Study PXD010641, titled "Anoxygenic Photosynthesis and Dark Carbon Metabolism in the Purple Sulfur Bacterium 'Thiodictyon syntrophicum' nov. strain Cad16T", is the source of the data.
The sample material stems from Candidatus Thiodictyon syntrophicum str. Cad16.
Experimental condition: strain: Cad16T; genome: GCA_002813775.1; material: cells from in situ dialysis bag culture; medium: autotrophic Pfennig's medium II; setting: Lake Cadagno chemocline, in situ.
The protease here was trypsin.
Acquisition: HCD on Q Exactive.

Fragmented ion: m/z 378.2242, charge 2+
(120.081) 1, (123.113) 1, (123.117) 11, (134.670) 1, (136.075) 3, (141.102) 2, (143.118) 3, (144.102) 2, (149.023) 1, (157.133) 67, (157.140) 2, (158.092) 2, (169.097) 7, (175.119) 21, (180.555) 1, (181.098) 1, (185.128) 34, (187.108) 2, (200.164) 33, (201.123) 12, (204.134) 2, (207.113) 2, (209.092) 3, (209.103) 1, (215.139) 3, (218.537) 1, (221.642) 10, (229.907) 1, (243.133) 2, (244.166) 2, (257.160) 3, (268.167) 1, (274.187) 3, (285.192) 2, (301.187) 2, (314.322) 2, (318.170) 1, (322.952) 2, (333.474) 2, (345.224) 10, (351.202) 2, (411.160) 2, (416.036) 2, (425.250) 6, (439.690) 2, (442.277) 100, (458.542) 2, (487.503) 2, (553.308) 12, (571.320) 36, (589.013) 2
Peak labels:
* 141.102 = internal-PA-CO
* 157.133 = a2
* 158.092 = y1-NH3
* 169.097 = internal-PA
* 175.119 = y1
* 185.128 = b2
* 215.139 = internal-LE-CO
* 221.642 = y4^2+
* 243.133 = internal-LE
* 257.160 = y2-NH3
* 268.167 = internal-PAV
* 274.187 = y2
* 345.224 = y3
* 425.250 = y4-NH3
* 442.277 = y4
* 553.308 = y5-H2O
* 571.320 = y5
Hits:
* ALEPAVR (0.98)
Calculated mass: 754.4337 Da
Precursor error: +0.1 ppm
Backbone bonds with an ion: 5 of 6
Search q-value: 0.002
Order taken from the database: A1-L2